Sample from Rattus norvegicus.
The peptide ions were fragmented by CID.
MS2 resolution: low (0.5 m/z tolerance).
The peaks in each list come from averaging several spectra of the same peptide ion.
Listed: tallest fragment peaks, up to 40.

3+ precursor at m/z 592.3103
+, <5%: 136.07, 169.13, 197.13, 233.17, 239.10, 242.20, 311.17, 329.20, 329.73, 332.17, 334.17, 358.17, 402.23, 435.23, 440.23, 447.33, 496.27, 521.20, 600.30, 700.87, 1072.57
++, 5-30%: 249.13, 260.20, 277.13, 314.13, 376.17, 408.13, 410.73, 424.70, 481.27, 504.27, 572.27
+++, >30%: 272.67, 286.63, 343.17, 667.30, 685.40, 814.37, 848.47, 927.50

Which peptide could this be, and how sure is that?
HTHPVLYLFYEDIK (near certain)

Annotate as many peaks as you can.
260.20 → y2
504.27 → y4
667.30 → y5
814.37 → y6
408.13 → y6++
927.50 → y7
239.10 → b2
376.17 → b3
572.27 → b5
286.63 → b5++
685.40 → b6
343.17 → b6++
848.47 → b7
424.70 → b7++
481.27 → b8++
242.20 → y2-H2O
1072.57 → y8-H2O
136.07 → Imm-Y

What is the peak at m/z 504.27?
m/z 504.27, ion y4, the last 4 residues (EDIK), charge 1+.